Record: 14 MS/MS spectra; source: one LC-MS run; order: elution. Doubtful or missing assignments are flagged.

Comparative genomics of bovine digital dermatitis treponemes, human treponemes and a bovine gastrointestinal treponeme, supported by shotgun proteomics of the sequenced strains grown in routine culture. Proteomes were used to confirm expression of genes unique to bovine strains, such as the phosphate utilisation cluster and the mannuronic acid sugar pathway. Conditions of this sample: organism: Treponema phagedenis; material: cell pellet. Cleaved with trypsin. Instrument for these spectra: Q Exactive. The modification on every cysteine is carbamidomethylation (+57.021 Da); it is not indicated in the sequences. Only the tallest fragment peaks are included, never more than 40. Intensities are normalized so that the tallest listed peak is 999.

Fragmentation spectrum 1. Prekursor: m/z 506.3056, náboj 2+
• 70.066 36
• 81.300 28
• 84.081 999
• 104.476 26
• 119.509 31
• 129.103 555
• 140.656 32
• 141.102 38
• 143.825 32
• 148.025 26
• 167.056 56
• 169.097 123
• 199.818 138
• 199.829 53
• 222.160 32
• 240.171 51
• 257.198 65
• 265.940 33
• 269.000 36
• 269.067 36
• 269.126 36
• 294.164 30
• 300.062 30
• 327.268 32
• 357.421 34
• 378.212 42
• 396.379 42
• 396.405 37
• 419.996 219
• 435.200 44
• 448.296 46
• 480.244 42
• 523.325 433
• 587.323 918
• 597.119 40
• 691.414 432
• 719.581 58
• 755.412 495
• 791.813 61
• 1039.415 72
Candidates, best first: {"KKPAPPM[Oxidation]VK": "fairly confident"}
Calculated mass: 1010.5947 Da
Mass error: +1.9 ppm
Matched intensity: 73%
Bonds covered: 2 of 8
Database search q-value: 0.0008
Fragment ions:
• 70.066 36 = Imm-P
• 81.300 28 = ?
• 84.081 999 = Imm-K-NH3
• 104.476 26 = ?
• 119.509 31 = ?
• 129.103 555 = y(1)-H2O
• 140.656 32 = ?
• 141.102 38 = ?
• 143.825 32 = ?
• 148.025 26 = ?
• 167.056 56 = ?
• 169.097 123 = ?
• 199.818 138 = ?
• 199.829 53 = ?
• 222.160 32 = ?
• 240.171 51 = b(2)-NH3
• 257.198 65 = b(2)
• 265.940 33 = ?
• 269.000 36 = ?
• 269.067 36 = ?
• 269.126 36 = ?
• 294.164 30 = y(5)^2
• 300.062 30 = ?
• 327.268 32 = ?
• 357.421 34 = ?
• 378.212 42 = y(7)^2
• 396.379 42 = ?
• 396.405 37 = ?
• 419.996 219 = ?
• 435.200 44 = ?
• 448.296 46 = ?
• 480.244 42 = ?
• 523.325 433 = y(5)-CH4SO
• 587.323 918 = y(5)
• 597.119 40 = ?
• 691.414 432 = y(7)-CH4SO
• 719.581 58 = ?
• 755.412 495 = y(7)
• 791.813 61 = ?
• 1039.415 72 = ?

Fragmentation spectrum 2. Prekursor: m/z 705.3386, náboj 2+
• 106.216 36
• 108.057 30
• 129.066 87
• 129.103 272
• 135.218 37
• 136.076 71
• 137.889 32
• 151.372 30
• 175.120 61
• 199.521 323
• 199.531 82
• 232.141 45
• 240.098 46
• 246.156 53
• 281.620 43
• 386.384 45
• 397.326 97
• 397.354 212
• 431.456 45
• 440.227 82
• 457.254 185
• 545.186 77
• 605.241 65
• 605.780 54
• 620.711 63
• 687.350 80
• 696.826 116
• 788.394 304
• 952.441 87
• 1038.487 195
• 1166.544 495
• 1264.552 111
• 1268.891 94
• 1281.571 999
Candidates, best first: {"KDGASYTTEPNAR": "confident"}
Calculated mass: 1408.6583 Da
Mass error: +3.1 ppm
Matched intensity: 61%
Bonds covered: 8 of 12
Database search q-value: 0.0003
Fragment ions:
• 106.216 36 = ?
• 108.057 30 = ?
• 129.066 87 = int. GA
• 129.103 272 = ?
• 135.218 37 = ?
• 136.076 71 = Imm-Y
• 137.889 32 = ?
• 151.372 30 = ?
• 175.120 61 = y(1)
• 199.521 323 = ?
• 199.531 82 = ?
• 232.141 45 = ?
• 240.098 46 = ?
• 246.156 53 = y(2)
• 281.620 43 = ?
• 386.384 45 = ?
• 397.326 97 = ?
• 397.354 212 = ?
• 431.456 45 = ?
• 440.227 82 = y(4)-NH3
• 457.254 185 = y(4)
• 545.186 77 = ?
• 605.241 65 = ?
• 605.780 54 = ?
• 620.711 63 = ?
• 687.350 80 = y(6)
• 696.826 116 = precursor-NH3^2
• 788.394 304 = y(7)
• 952.441 87 = ?
• 1038.487 195 = y(9)
• 1166.544 495 = y(11)
• 1264.552 111 = y(12)-NH3
• 1268.891 94 = ?
• 1281.571 999 = y(12)

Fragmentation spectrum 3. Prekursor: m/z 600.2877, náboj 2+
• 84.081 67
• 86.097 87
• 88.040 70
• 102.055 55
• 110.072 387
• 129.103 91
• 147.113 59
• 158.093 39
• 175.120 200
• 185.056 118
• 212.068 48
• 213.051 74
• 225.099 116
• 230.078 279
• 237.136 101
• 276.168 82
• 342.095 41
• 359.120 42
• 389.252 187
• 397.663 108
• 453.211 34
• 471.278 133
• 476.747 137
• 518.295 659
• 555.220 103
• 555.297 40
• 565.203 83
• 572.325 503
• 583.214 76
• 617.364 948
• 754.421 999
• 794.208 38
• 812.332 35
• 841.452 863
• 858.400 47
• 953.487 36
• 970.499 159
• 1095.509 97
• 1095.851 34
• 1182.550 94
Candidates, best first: {"DNESHVELTR": "confident"}
Calculated mass: 1198.5578 Da
Mass error: +2.5 ppm
Matched intensity: 80%
Bonds covered: 8 of 9
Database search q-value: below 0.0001
Fragment ions:
• 84.081 67 = ?
• 86.097 87 = Imm-L/I
• 88.040 70 = a(1)
• 102.055 55 = Imm-E
• 110.072 387 = Imm-H
• 129.103 91 = ?
• 147.113 59 = ?
• 158.093 39 = y(1)-NH3
• 175.120 200 = y(1)
• 185.056 118 = ?
• 212.068 48 = b(2)-H2O
• 213.051 74 = b(2)-NH3
• 225.099 116 = int. SH
• 230.078 279 = b(2)
• 237.136 101 = int. HV
• 276.168 82 = y(2)
• 342.095 41 = b(3)-NH3
• 359.120 42 = b(3)
• 389.252 187 = y(3)
• 397.663 108 = ?
• 453.211 34 = int. ESHV
• 471.278 133 = ?
• 476.747 137 = y(8)-H2O^2
• 518.295 659 = y(4)
• 555.220 103 = a(5)
• 555.297 40 = ?
• 565.203 83 = b(5)-H2O
• 572.325 503 = ?
• 583.214 76 = b(5)
• 617.364 948 = y(5)
• 754.421 999 = y(6)
• 794.208 38 = ?
• 812.332 35 = ?
• 841.452 863 = y(7)
• 858.400 47 = ?
• 953.487 36 = ?
• 970.499 159 = y(8)
• 1095.509 97 = ?
• 1095.851 34 = ?
• 1182.550 94 = ?

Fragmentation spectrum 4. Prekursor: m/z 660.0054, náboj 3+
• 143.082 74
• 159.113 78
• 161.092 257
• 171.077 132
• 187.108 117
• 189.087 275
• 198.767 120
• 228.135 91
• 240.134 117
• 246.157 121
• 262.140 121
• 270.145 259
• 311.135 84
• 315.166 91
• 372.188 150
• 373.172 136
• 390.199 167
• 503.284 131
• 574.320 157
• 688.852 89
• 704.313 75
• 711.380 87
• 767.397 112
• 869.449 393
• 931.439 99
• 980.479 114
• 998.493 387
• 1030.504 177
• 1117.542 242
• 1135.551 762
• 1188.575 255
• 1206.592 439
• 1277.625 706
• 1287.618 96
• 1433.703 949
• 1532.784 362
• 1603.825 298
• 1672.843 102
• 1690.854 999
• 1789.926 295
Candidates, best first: {"TSVSAVGVAAHETGHAIQDK": "confident"}
Calculated mass: 1976.9916 Da
Mass error: +1.4 ppm
Matched intensity: 80%
Bonds covered: 15 of 19
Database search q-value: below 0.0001
Fragment ions:
• 143.082 74 = int. AA
• 159.113 78 = int. SV-CO
• 161.092 257 = a(2)
• 171.077 132 = b(2)-H2O
• 187.108 117 = int. SV
• 189.087 275 = b(2)
• 198.767 120 = ?
• 228.135 91 = int. AVG
• 240.134 117 = ?
• 246.157 121 = ?
• 262.140 121 = y(2)
• 270.145 259 = b(3)-H2O
• 311.135 84 = ?
• 315.166 91 = int. SAVG
• 372.188 150 = y(3)-H2O
• 373.172 136 = y(3)-NH3
• 390.199 167 = y(3)
• 503.284 131 = y(4)
• 574.320 157 = y(5)
• 688.852 89 = y(13)^2
• 704.313 75 = ?
• 711.380 87 = y(6)
• 767.397 112 = ?
• 869.449 393 = y(8)
• 931.439 99 = ?
• 980.479 114 = y(9)-H2O
• 998.493 387 = y(9)
• 1030.504 177 = ?
• 1117.542 242 = y(10)-H2O
• 1135.551 762 = y(10)
• 1188.575 255 = y(11)-H2O
• 1206.592 439 = y(11)
• 1277.625 706 = y(12)
• 1287.618 96 = ?
• 1433.703 949 = ?
• 1532.784 362 = y(15)
• 1603.825 298 = y(16)
• 1672.843 102 = y(17)-H2O
• 1690.854 999 = y(17)
• 1789.926 295 = y(18)

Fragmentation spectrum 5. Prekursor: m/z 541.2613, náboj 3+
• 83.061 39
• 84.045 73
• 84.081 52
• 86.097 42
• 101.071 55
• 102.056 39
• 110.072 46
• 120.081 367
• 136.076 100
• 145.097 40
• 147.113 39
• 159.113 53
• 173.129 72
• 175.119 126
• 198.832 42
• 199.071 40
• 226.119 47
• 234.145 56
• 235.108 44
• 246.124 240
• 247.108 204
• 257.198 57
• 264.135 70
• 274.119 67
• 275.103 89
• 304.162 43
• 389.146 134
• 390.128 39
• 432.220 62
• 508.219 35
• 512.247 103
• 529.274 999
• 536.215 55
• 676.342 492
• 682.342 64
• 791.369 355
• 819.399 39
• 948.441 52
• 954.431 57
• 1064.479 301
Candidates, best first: {"ESVTASVEHTEAFSK": "fairly confident"}
Calculated mass: 1620.7631 Da
Mass error: -0.7 ppm
Matched intensity: 18%
Bonds covered: 5 of 14
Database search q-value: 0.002
Fragment ions:
• 83.061 39 = ?
• 84.045 73 = Imm-E-H2O
• 84.081 52 = Imm-K-NH3
• 86.097 42 = ?
• 101.071 55 = ?
• 102.056 39 = a(1)
• 110.072 46 = Imm-H
• 120.081 367 = Imm-F
• 136.076 100 = ?
• 145.097 40 = ?
• 147.113 39 = y(1)
• 159.113 53 = ?
• 173.129 72 = ?
• 175.119 126 = ?
• 198.832 42 = ?
• 199.071 40 = b(2)-H2O
• 226.119 47 = ?
• 234.145 56 = y(2)
• 235.108 44 = ?
• 246.124 240 = ?
• 247.108 204 = ?
• 257.198 57 = ?
• 264.135 70 = ?
• 274.119 67 = ?
• 275.103 89 = ?
• 304.162 43 = ?
• 389.146 134 = ?
• 390.128 39 = ?
• 432.220 62 = ?
• 508.219 35 = ?
• 512.247 103 = ?
• 529.274 999 = ?
• 536.215 55 = ?
• 676.342 492 = ?
• 682.342 64 = y(6)
• 791.369 355 = ?
• 819.399 39 = y(7)
• 948.441 52 = y(8)
• 954.431 57 = ?
• 1064.479 301 = ?
Apparently also in the isolation window: QYDFPQER/2 at m/z 541.75, with y(1) 175.119, y(2) 304.162, y(3) 432.220, y(4) 529.274, y(5) 676.342, y(6) 791.369, y(7) 954.431

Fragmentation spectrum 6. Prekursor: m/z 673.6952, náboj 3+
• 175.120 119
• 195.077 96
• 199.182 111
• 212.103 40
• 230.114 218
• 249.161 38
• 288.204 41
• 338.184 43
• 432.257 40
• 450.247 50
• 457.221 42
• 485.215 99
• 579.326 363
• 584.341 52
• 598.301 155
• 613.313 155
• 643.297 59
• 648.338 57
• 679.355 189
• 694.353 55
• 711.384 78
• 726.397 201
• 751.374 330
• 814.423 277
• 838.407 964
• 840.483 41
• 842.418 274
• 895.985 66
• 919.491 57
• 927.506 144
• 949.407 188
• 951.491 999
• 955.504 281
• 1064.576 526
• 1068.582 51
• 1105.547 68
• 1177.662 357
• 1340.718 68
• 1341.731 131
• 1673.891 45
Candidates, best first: {"TQKPSHYLILSGDQLYR": "confident"}
Calculated mass: 2018.0585 Da
Mass error: +2.6 ppm
Matched intensity: 79%
Bonds covered: 11 of 16
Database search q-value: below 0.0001
Fragment ions:
• 175.120 119 = y(1)
• 195.077 96 = ?
• 199.182 111 = ?
• 212.103 40 = b(2)-H2O
• 230.114 218 = b(2)
• 249.161 38 = ?
• 288.204 41 = ?
• 338.184 43 = y(2)
• 432.257 40 = ?
• 450.247 50 = int. KPSH
• 457.221 42 = ?
• 485.215 99 = int. PSHY
• 579.326 363 = y(4)
• 584.341 52 = ?
• 598.301 155 = int. PSHYL
• 613.313 155 = ?
• 643.297 59 = ?
• 648.338 57 = ?
• 679.355 189 = b(6)
• 694.353 55 = y(5)
• 711.384 78 = int. PSHYLI
• 726.397 201 = ?
• 751.374 330 = y(6)
• 814.423 277 = a(7)
• 838.407 964 = y(7)
• 840.483 41 = ?
• 842.418 274 = b(7)
• 895.985 66 = ?
• 919.491 57 = ?
• 927.506 144 = a(8)
• 949.407 188 = ?
• 951.491 999 = y(8)
• 955.504 281 = b(8)
• 1064.576 526 = y(9)
• 1068.582 51 = b(9)
• 1105.547 68 = ?
• 1177.662 357 = y(10)
• 1340.718 68 = y(11)
• 1341.731 131 = ?
• 1673.891 45 = ?

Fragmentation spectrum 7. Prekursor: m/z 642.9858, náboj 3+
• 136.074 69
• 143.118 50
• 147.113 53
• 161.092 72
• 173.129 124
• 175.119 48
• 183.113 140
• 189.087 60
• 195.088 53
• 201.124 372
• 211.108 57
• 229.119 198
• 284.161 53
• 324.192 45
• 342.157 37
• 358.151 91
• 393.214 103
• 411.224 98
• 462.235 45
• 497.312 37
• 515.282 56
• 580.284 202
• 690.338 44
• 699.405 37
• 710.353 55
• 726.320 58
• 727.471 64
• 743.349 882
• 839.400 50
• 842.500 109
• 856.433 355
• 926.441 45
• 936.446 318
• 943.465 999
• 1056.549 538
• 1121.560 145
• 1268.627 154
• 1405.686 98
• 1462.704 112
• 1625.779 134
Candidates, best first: {"TSIYGHFGKPEFTWEK": "confident"}
Calculated mass: 1925.9312 Da
Mass error: +2.3 ppm
Matched intensity: 25%
Bonds covered: 11 of 15
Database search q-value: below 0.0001
Fragment ions:
• 136.074 69 = Imm-Y
• 143.118 50 = ?
• 147.113 53 = y(1)
• 161.092 72 = a(2)
• 173.129 124 = ?
• 175.119 48 = ?
• 183.113 140 = ?
• 189.087 60 = b(2)
• 195.088 53 = ?
• 201.124 372 = ?
• 211.108 57 = ?
• 229.119 198 = ?
• 284.161 53 = b(3)-H2O
• 324.192 45 = ?
• 342.157 37 = int. GHF
• 358.151 91 = int. YGH
• 393.214 103 = ?
• 411.224 98 = ?
• 462.235 45 = y(3)
• 497.312 37 = ?
• 515.282 56 = ?
• 580.284 202 = ?
• 690.338 44 = ?
• 699.405 37 = ?
• 710.353 55 = y(5)
• 726.320 58 = ?
• 727.471 64 = ?
• 743.349 882 = ?
• 839.400 50 = y(6)
• 842.500 109 = ?
• 856.433 355 = ?
• 926.441 45 = ?
• 936.446 318 = y(7)
• 943.465 999 = ?
• 1056.549 538 = ?
• 1121.560 145 = y(9)
• 1268.627 154 = y(10)
• 1405.686 98 = y(11)
• 1462.704 112 = y(12)
• 1625.779 134 = y(13)
Apparently also in the isolation window: EVLSIYNQYR/2 at m/z 642.83, with y(1) 175.119, b(2) 229.119, y(4) 580.284, y(5) 743.349, y(6) 856.433, y(7) 943.465, y(8) 1056.549

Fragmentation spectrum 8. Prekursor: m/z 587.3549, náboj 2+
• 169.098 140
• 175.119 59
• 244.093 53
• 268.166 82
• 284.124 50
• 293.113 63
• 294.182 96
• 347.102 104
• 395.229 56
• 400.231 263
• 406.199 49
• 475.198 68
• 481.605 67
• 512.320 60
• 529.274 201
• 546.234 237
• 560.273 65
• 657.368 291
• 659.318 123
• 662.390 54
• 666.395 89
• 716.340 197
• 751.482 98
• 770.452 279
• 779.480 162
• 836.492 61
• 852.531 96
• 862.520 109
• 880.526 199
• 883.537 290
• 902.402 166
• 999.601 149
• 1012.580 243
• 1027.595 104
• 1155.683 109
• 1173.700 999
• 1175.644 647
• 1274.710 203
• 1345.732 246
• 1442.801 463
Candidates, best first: {"RIEIPGLTFK": "tentative", "RIELPGLTFK": "tentative"}
Fragment ions (best match):
• 169.098 140 = ?
• 175.119 59 = ?
• 244.093 53 = ?
• 268.166 82 = ?
• 284.124 50 = ?
• 293.113 63 = ?
• 294.182 96 = y(2)
• 347.102 104 = ?
• 395.229 56 = y(3)
• 400.231 263 = ?
• 406.199 49 = ?
• 475.198 68 = ?
• 481.605 67 = ?
• 512.320 60 = b(4)
• 529.274 201 = ?
• 546.234 237 = ?
• 560.273 65 = ?
• 657.368 291 = ?
• 659.318 123 = ?
• 662.390 54 = y(6)
• 666.395 89 = b(6)
• 716.340 197 = ?
• 751.482 98 = a(7)
• 770.452 279 = ?
• 779.480 162 = b(7)
• 836.492 61 = ?
• 852.531 96 = a(8)
• 862.520 109 = b(8)-H2O
• 880.526 199 = b(8)
• 883.537 290 = ?
• 902.402 166 = ?
• 999.601 149 = a(9)
• 1012.580 243 = ?
• 1027.595 104 = b(9)
• 1155.683 109 = ?
• 1173.700 999 = precursor
• 1175.644 647 = ?
• 1274.710 203 = ?
• 1345.732 246 = ?
• 1442.801 463 = ?
Apparently also in the isolation window: KACDALGADPAVYELLKEPQR/4 at m/z 586.81, with y(1) 175.119, y(3) 400.231, b(4) 475.198, y(4) 529.274, b(5) 546.234, y(5) 657.368, b(6) 659.318, b(7) 716.340, y(6) 770.452, y(7) 883.537, b(9) 902.402, y(8) 1012.580, y(9) 1175.644, y(10) 1274.710, y(12) 1442.801

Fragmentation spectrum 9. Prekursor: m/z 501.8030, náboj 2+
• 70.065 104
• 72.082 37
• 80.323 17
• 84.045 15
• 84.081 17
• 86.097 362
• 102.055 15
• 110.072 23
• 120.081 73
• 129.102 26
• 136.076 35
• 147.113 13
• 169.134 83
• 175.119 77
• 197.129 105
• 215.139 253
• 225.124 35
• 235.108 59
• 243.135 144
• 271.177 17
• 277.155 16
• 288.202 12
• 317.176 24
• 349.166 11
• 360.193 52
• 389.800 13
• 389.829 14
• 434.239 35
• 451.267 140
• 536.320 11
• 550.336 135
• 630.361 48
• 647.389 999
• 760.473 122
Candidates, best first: {"ELLPVYLR": "confident"}
Calculated mass: 1001.5910 Da
Mass error: +0.5 ppm
Matched intensity: 90%
Bonds covered: 6 of 7
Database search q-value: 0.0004
Fragment ions:
• 70.065 104 = Imm-P
• 72.082 37 = Imm-V
• 80.323 17 = ?
• 84.045 15 = Imm-E-H2O
• 84.081 17 = ?
• 86.097 362 = Imm-L/I
• 102.055 15 = a(1)
• 110.072 23 = ?
• 120.081 73 = ?
• 129.102 26 = ?
• 136.076 35 = Imm-Y
• 147.113 13 = ?
• 169.134 83 = int. PV-CO
• 175.119 77 = y(1)
• 197.129 105 = int. PV
• 215.139 253 = a(2)
• 225.124 35 = b(2)-H2O
• 235.108 59 = ?
• 243.135 144 = b(2)
• 271.177 17 = y(2)-NH3
• 277.155 16 = int. YL
• 288.202 12 = y(2)
• 317.176 24 = ?
• 349.166 11 = ?
• 360.193 52 = int. PVY
• 389.800 13 = ?
• 389.829 14 = ?
• 434.239 35 = y(3)-NH3
• 451.267 140 = y(3)
• 536.320 11 = ?
• 550.336 135 = y(4)
• 630.361 48 = y(5)-NH3
• 647.389 999 = y(5)
• 760.473 122 = y(6)

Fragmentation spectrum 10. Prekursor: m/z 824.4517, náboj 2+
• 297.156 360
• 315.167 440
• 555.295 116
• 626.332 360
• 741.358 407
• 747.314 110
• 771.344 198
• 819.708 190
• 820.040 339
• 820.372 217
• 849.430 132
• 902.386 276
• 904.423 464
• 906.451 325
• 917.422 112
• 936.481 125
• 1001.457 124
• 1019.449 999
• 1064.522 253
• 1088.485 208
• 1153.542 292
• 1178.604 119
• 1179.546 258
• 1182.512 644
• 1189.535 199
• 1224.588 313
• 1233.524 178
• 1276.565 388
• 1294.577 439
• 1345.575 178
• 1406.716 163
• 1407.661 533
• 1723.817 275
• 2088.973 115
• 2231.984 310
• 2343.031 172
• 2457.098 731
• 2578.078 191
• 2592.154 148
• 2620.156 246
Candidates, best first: {"IKDIEIIALDSFDR": "tentative"}
Fragment ions:
• 297.156 360 = ?
• 315.167 440 = ?
• 555.295 116 = ?
• 626.332 360 = ?
• 741.358 407 = ?
• 747.314 110 = ?
• 771.344 198 = ?
• 819.708 190 = ?
• 820.040 339 = ?
• 820.372 217 = ?
• 849.430 132 = ?
• 902.386 276 = ?
• 904.423 464 = ?
• 906.451 325 = ?
• 917.422 112 = ?
• 936.481 125 = y(8)
• 1001.457 124 = ?
• 1019.449 999 = ?
• 1064.522 253 = ?
• 1088.485 208 = ?
• 1153.542 292 = ?
• 1178.604 119 = y(10)
• 1179.546 258 = ?
• 1182.512 644 = ?
• 1189.535 199 = ?
• 1224.588 313 = ?
• 1233.524 178 = ?
• 1276.565 388 = ?
• 1294.577 439 = ?
• 1345.575 178 = ?
• 1406.716 163 = y(12)
• 1407.661 533 = ?
• 1723.817 275 = ?
• 2088.973 115 = ?
• 2231.984 310 = ?
• 2343.031 172 = ?
• 2457.098 731 = ?
• 2578.078 191 = ?
• 2592.154 148 = ?
• 2620.156 246 = ?
Apparently also in the isolation window: NSIPQFCVDAVVHAPHGAHPAQCYNYYDYDANFFK/5 at m/z 823.97, with b(3) 315.167, y(4) 555.295, y(5) 626.332, y(6) 741.358, y(7) 904.423, y(8) 1019.449, y(9) 1182.512, y(10) 1345.575, y(21) 2578.078

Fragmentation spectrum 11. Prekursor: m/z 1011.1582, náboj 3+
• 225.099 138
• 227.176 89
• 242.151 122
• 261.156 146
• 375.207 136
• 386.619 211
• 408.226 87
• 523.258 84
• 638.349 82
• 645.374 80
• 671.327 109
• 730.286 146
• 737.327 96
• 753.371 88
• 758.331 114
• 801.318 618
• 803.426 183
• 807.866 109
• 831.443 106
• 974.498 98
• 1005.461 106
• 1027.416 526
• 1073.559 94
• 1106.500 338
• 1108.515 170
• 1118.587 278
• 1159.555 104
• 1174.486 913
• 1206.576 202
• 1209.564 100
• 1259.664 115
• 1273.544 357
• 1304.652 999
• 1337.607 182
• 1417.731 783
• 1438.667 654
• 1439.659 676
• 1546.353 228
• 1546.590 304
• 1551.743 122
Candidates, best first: {"HSAM[Oxidation]TADAPEFVQNVLGEMALNKGDELK": "fairly confident"}
Calculated mass: 3030.4427 Da
Mass error: +3.3 ppm
Matched intensity: 57%
Bonds covered: 11 of 27
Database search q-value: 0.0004
Fragment ions:
• 225.099 138 = b(2)
• 227.176 89 = ?
• 242.151 122 = ?
• 261.156 146 = ?
• 375.207 136 = ?
• 386.619 211 = ?
• 408.226 87 = ?
• 523.258 84 = ?
• 638.349 82 = ?
• 645.374 80 = ?
• 671.327 109 = ?
• 730.286 146 = b(7)
• 737.327 96 = b(8)-CH4SO
• 753.371 88 = ?
• 758.331 114 = b(14)^2
• 801.318 618 = b(8)
• 803.426 183 = y(7)
• 807.866 109 = b(15)^2
• 831.443 106 = ?
• 974.498 98 = ?
• 1005.461 106 = ?
• 1027.416 526 = b(10)
• 1073.559 94 = ?
• 1106.500 338 = b(21)-NH3^2
• 1108.515 170 = ?
• 1118.587 278 = y(10)
• 1159.555 104 = ?
• 1174.486 913 = b(11)
• 1206.576 202 = ?
• 1209.564 100 = ?
• 1259.664 115 = ?
• 1273.544 357 = b(12)
• 1304.652 999 = y(12)
• 1337.607 182 = b(13)-CH4SO
• 1417.731 783 = y(13)
• 1438.667 654 = ?
• 1439.659 676 = ?
• 1546.353 228 = ?
• 1546.590 304 = ?
• 1551.743 122 = ?

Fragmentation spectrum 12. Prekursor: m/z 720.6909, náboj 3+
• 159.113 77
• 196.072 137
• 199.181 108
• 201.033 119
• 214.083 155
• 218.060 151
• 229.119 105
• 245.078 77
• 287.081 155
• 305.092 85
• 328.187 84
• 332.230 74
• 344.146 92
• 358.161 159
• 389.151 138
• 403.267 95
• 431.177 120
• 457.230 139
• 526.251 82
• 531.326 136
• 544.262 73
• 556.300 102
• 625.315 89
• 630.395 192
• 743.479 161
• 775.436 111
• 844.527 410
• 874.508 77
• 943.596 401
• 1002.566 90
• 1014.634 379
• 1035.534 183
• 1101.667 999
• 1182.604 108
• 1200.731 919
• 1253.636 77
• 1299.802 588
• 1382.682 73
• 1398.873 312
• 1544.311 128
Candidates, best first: {"LLCDLYEAFSDAESLTGKK": "fairly confident"}
Calculated mass: 2159.0456 Da
Mass error: +2.4 ppm
Matched intensity: 8%
Bonds covered: 5 of 18
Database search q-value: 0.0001
Fragment ions:
• 159.113 77 = ?
• 196.072 137 = ?
• 199.181 108 = a(2)
• 201.033 119 = ?
• 214.083 155 = ?
• 218.060 151 = ?
• 229.119 105 = ?
• 245.078 77 = ?
• 287.081 155 = ?
• 305.092 85 = ?
• 328.187 84 = ?
• 332.230 74 = y(3)
• 344.146 92 = ?
• 358.161 159 = ?
• 389.151 138 = ?
• 403.267 95 = ?
• 431.177 120 = ?
• 457.230 139 = ?
• 526.251 82 = ?
• 531.326 136 = ?
• 544.262 73 = ?
• 556.300 102 = ?
• 625.315 89 = ?
• 630.395 192 = ?
• 743.479 161 = ?
• 775.436 111 = ?
• 844.527 410 = ?
• 874.508 77 = ?
• 943.596 401 = ?
• 1002.566 90 = ?
• 1014.634 379 = ?
• 1035.534 183 = y(10)
• 1101.667 999 = ?
• 1182.604 108 = y(11)
• 1200.731 919 = ?
• 1253.636 77 = y(12)
• 1299.802 588 = ?
• 1382.682 73 = y(13)
• 1398.873 312 = ?
• 1544.311 128 = ?
Apparently also in the isolation window: GCSVEDIVVVSAVTLVQAGKK/3 at m/z 720.40, with b(2) 218.060, b(3) 305.092, y(4) 403.267, y(5) 531.326, y(6) 630.395, y(7) 743.479, y(8) 844.527, y(9) 943.596, y(10) 1014.634, y(11) 1101.667, y(12) 1200.731, y(13) 1299.802, y(14) 1398.873

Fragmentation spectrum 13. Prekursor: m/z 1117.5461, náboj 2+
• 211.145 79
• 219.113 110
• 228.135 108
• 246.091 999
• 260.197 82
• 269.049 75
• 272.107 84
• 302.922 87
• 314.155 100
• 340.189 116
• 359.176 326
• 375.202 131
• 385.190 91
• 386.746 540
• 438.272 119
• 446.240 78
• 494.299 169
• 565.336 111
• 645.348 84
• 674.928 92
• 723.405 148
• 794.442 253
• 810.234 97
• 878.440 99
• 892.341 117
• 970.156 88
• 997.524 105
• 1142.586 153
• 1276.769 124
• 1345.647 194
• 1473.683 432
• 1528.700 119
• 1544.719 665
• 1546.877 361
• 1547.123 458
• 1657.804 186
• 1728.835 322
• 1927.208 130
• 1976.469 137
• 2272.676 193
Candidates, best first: {"MNIFALAESDNSFASAASFIK": "confident"}
Calculated mass: 2233.0725 Da
Mass error: +2.3 ppm
Matched intensity: 54%
Bonds covered: 12 of 20
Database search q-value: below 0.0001
Fragment ions:
• 211.145 79 = ?
• 219.113 110 = int. FA
• 228.135 108 = int. NI
• 246.091 999 = b(2)
• 260.197 82 = y(2)
• 269.049 75 = ?
• 272.107 84 = ?
• 302.922 87 = ?
• 314.155 100 = ?
• 340.189 116 = ?
• 359.176 326 = b(3)
• 375.202 131 = int. NIF
• 385.190 91 = ?
• 386.746 540 = ?
• 438.272 119 = ?
• 446.240 78 = int. NIFA
• 494.299 169 = y(4)
• 565.336 111 = y(5)
• 645.348 84 = ?
• 674.928 92 = ?
• 723.405 148 = y(7)
• 794.442 253 = y(8)
• 810.234 97 = ?
• 878.440 99 = ?
• 892.341 117 = ?
• 970.156 88 = ?
• 997.524 105 = ?
• 1142.586 153 = y(11)
• 1276.769 124 = ?
• 1345.647 194 = ?
• 1473.683 432 = y(14)
• 1528.700 119 = ?
• 1544.719 665 = y(15)
• 1546.877 361 = ?
• 1547.123 458 = ?
• 1657.804 186 = y(16)
• 1728.835 322 = y(17)
• 1927.208 130 = ?
• 1976.469 137 = ?
• 2272.676 193 = ?

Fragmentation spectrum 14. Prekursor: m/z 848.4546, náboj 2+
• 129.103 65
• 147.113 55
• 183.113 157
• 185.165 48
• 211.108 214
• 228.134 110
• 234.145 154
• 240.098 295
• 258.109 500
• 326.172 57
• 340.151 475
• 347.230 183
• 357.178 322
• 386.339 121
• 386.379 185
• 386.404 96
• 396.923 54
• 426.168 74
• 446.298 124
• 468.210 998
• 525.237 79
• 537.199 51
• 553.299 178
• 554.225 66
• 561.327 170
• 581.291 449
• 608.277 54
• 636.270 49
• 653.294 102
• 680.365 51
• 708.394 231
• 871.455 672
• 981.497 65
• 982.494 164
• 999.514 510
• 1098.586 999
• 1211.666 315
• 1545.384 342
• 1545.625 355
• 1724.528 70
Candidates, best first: {"QVEQIVQYFDVLSK": "confident"}
Calculated mass: 1694.8879 Da
Mass error: +4.0 ppm
Matched intensity: 79%
Bonds covered: 12 of 13
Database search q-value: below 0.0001
Fragment ions:
• 129.103 65 = y(1)-H2O
• 147.113 55 = y(1)
• 183.113 157 = ?
• 185.165 48 = ?
• 211.108 214 = b(2)-NH3
• 228.134 110 = b(2)
• 234.145 154 = y(2)
• 240.098 295 = int. EQ-H2O
• 258.109 500 = int. EQ
• 326.172 57 = ?
• 340.151 475 = b(3)-NH3
• 347.230 183 = y(3)
• 357.178 322 = b(3)
• 386.339 121 = ?
• 386.379 185 = ?
• 386.404 96 = ?
• 396.923 54 = ?
• 426.168 74 = int. YFD
• 446.298 124 = y(4)
• 468.210 998 = b(4)-NH3
• 525.237 79 = int. YFDV
• 537.199 51 = ?
• 553.299 178 = ?
• 554.225 66 = int. QYFD
• 561.327 170 = y(5)
• 581.291 449 = b(5)-NH3
• 608.277 54 = ?
• 636.270 49 = ?
• 653.294 102 = ?
• 680.365 51 = b(6)-NH3
• 708.394 231 = y(6)
• 871.455 672 = y(7)
• 981.497 65 = y(8)-H2O
• 982.494 164 = y(8)-NH3
• 999.514 510 = y(8)
• 1098.586 999 = y(9)
• 1211.666 315 = y(10)
• 1545.384 342 = ?
• 1545.625 355 = ?
• 1724.528 70 = ?